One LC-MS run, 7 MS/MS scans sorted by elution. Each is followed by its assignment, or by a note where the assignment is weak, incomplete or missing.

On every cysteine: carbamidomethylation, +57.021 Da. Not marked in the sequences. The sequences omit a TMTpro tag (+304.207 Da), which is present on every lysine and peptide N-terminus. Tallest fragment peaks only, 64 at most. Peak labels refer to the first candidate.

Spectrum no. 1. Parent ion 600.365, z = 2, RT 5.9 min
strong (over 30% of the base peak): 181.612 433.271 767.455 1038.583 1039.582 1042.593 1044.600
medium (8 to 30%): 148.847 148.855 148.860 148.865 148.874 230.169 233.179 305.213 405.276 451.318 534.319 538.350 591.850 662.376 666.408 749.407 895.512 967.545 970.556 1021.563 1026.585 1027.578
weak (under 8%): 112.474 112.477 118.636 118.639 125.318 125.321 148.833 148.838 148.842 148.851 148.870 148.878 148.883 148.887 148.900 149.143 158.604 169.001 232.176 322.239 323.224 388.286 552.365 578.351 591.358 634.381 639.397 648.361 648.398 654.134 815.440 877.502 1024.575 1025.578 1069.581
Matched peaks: nothing assigned
Ranking: no reliable match

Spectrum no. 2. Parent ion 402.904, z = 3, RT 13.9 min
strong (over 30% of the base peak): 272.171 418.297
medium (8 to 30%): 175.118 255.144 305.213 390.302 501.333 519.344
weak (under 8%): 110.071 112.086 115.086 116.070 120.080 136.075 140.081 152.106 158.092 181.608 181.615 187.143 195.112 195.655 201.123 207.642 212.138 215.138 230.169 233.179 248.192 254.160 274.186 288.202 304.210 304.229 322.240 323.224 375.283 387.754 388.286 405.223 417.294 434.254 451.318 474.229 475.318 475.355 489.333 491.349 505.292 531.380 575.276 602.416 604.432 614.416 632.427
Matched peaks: 112.086: R-NH3 immonium, 158.092: y1-NH3, 175.118: y1, 187.143: int. TL-CO, 215.138: int. TL, 254.160: y2-H2O, 255.144: y2-NH3, 272.171: y2, 305.213: tag ion, 390.302: a1, 418.297: b1, 474.229: y4, 491.349: a2, 501.333: b2-H2O, 519.344: b2, 575.276: y5, 604.432: a3, 614.416: b3-H2O, 632.427: b3
Ranking: {"ITLTSDPR": "85%", "something unlisted": "15%"}

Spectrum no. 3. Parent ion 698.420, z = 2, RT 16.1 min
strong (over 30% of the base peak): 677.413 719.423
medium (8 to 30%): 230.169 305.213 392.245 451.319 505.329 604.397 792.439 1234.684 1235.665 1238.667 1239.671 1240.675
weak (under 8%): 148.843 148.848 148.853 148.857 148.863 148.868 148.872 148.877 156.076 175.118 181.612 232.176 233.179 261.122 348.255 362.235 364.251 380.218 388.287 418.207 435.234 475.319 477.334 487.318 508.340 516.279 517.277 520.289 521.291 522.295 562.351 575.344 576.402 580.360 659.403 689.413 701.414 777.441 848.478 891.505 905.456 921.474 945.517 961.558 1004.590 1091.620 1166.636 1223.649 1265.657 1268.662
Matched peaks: nothing assigned
Ranking: unknown

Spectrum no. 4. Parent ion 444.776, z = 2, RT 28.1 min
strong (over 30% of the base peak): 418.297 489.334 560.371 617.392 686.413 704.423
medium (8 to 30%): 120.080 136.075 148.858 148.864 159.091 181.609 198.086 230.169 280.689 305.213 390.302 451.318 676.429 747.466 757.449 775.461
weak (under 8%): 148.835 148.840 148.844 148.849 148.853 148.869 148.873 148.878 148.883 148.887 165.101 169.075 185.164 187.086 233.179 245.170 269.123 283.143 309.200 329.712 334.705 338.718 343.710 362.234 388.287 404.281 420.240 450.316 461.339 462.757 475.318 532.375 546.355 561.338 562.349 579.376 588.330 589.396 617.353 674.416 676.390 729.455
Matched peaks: nothing assigned
Ranking: unidentified

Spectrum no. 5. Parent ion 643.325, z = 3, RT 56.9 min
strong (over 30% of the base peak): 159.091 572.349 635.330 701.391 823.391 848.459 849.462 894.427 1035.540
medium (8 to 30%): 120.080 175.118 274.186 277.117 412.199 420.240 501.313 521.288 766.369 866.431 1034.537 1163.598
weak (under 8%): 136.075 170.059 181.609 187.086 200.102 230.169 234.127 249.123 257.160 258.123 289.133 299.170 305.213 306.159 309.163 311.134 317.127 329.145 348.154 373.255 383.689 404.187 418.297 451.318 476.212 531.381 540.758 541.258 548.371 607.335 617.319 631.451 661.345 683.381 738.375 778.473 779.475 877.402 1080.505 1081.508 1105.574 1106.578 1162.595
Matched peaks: 120.080: F immonium, 159.091: W immonium, 175.118: y1, 200.102: int. AQ, 249.123: int. FE-CO, 257.160: y2-NH3, 258.123: int. AW, 274.186: y2, 277.117: int. FE, 299.170: int. AQV, 305.213: tag ion, 311.134: int. EAQ-H2O, 329.145: int. EAQ, 348.154: int. FEA, 373.255: y3, 420.240: b1, 476.212: int. FEAQ, 501.313: y4, 521.288: b2, 572.349: y5, 607.335: a3, 617.319: b3-H2O, 635.330: b3, 683.381: y6-H2O, 701.391: y6, 738.375: a4, 766.369: b4, 823.391: b5, 848.459: y7, 849.462: y7 M+1, 866.431: a6, 877.402: b6-NH3, 894.427: b6, 1034.537: y8, 1080.505: b7, 1081.508: b7 M+1, 1105.574: y9, 1162.595: y10
Ranking: {"DTNMGAWFEAQVVR": "99%"}

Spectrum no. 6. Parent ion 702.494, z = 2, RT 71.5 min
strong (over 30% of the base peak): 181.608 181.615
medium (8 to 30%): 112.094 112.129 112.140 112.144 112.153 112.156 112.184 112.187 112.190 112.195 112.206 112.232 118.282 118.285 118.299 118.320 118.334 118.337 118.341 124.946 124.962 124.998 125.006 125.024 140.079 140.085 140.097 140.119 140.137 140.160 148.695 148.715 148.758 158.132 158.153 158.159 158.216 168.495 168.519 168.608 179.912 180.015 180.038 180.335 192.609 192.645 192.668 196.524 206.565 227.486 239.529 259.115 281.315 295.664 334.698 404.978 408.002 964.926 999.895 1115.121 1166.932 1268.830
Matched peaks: nothing assigned
Ranking: no confident match

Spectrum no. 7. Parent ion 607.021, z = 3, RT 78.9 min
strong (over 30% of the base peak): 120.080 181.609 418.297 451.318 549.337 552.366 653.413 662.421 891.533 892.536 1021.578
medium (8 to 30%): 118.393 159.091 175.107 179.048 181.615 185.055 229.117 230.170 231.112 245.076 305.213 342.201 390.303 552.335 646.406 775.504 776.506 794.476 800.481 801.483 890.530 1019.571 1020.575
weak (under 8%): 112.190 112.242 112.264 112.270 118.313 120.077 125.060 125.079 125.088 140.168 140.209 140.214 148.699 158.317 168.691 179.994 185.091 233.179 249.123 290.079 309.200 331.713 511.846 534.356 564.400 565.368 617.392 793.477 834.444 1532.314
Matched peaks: 120.080: F immonium, 229.117: int. LD, 231.112: int. FT-H2O, 245.076: int. DE, 249.123: int. FT, 305.213: tag ion, 342.201: int. LLD, 390.303: a1, 418.297: b1, 451.318: y1, 534.356: y2-H2O, 549.337: b2, 552.366: y2, 653.413: y3, 662.421: b3, 775.504: b4, 800.481: y4, 890.530: b5, 1019.571: b6
Ranking: {"IMLLDEFTTK": "99%"}

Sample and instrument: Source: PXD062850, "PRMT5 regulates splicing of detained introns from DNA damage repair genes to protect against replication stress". Biological source: Homo sapiens. Recorded for this sample: material: Merkel cell carcinoma cells. Protein cleavage by trypsin. Instrument = Orbitrap Eclipse; fragmentation = HCD.